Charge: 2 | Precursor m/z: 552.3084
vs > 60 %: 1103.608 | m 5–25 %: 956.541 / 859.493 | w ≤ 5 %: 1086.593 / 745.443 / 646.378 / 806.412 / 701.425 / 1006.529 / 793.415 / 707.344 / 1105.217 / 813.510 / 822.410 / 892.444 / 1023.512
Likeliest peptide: FPNVVK[hydroxyisobutyryl]GEK (low, 60%); or FPNVVKGEK[hydroxyisobutyryl] (very low, 30%); or something else (very low, 10%)
Source protein: Tropomodulin-3 (Tmod3, Q9JHJ0)
Organism: Mus musculus
Neutral mass: 1102.602 Da
Peak annotations (top candidate): 646.378: y5, 745.443: y6, 859.493: y7, 956.541: y8, 1103.608: p

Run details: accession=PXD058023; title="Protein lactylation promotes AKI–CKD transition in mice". Sample: Mus musculus. Sample details: material: kidney. Protein digestion was performed with trypsin. Source instrument: timsTOF Pro. Charge deconvolution was applied to those fragments whose charge was readable.